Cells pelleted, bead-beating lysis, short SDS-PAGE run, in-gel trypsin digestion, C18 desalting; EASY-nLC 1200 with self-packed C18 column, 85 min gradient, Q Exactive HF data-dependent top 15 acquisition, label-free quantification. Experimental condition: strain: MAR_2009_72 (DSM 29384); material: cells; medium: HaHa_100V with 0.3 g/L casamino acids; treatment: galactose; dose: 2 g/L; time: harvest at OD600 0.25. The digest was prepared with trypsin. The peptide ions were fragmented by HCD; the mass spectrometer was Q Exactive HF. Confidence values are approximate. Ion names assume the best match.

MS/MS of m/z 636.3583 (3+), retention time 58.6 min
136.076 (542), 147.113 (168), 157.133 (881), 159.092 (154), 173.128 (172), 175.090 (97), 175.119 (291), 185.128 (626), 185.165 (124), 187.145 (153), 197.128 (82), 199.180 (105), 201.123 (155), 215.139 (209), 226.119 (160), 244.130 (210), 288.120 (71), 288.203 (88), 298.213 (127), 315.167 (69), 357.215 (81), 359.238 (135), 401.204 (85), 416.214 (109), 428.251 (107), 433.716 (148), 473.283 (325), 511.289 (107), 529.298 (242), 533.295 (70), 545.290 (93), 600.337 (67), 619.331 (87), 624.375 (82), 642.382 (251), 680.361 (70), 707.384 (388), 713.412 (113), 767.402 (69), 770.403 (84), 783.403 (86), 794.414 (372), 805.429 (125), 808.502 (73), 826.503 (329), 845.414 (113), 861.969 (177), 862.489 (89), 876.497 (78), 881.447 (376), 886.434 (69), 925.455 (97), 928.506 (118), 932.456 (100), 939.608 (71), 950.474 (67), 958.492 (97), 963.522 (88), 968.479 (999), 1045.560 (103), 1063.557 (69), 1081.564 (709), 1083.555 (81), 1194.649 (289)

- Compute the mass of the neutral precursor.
  Multiplying (m/z − 1.00728) by 3 gives a neutral mass of 1906.053 Da.

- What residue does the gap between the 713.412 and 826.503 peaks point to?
  It works out to 113.091, which fits leucine or isoleucine (L/I) (residue mass 113.084).

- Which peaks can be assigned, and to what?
  y1 +R: 175.119
y2 +L: 288.203
y3 +A: 359.238
y4 +N: 473.283
y6 +AY: 707.384
y7 +S: 794.414
y8 +S: 881.447
y9 +S: 968.479
y10 +I: 1081.564
y11 +I: 1194.649
y15++: 805.429
y16++ +L: 861.969
b2 +AL: 185.128
b3 +L: 298.213
b7: 713.412
b7++: 357.215
b8 +I: 826.503
y9-H2O: 950.474
y10-H2O: 1063.557
a2: 157.133
int. IS-CO: 173.128
int. LT-CO: 187.145
int. LT-H2O: 197.128
int. IS: 201.123
int. LT: 215.139
int. DK: 244.130
int. TAD: 288.120
int. ADK: 315.167
int. LTAD: 401.204
int. TADK: 416.214
int. ADKI: 428.251
imm Y: 136.076

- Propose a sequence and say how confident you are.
  #1 ALLTADKIISSSAYNALR 99%

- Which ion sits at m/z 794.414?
  m/z 794.414 is labelled y7, which refers to the last 7 residues (SAYNALR), charge 1+.